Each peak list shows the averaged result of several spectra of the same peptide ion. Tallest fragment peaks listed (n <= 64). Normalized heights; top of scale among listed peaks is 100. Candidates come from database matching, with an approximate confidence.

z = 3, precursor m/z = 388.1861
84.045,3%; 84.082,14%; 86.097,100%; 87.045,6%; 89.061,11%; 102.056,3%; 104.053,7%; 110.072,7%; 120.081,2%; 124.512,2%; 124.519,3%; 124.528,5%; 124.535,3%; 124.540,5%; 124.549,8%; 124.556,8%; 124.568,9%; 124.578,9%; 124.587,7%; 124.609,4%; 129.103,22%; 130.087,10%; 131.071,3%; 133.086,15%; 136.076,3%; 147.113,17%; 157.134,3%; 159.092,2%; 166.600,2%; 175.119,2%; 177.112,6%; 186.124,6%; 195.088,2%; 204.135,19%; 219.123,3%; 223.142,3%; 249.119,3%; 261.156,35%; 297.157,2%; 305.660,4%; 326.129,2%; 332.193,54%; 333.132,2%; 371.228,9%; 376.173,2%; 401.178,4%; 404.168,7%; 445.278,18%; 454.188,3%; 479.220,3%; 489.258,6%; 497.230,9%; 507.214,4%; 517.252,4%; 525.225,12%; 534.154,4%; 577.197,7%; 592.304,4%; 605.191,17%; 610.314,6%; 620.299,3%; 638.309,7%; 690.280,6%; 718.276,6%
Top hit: MGH[+79.9663]AGAIIAGGK, probability 99%
Modified residues: phosphorylation on H3; Elemental formula: C46H80N15O16PS; Share of listed intensity explained: 61%; Bond coverage: 7 of 11; Organism: Escherichia coli; Stretches of unproven order: M1-G5
Fragment matches: y1 147.113, y2 204.135, y3 261.156, y4 332.193, y4 2+ 166.600, y5 445.278, y5 2+ 223.142, b5 534.154, b6 605.191, b7 718.276, y1-H2O 129.103, y1-NH3 130.087, y2-H2O 186.124, a6 577.197, a7 690.280, Imm-K-NH3 84.082, Imm-L/I 86.097, Imm-M 104.053, Imm-H 110.072

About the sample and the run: Organism of origin: Escherichia coli. The technique used to fragment the peptides was HCD.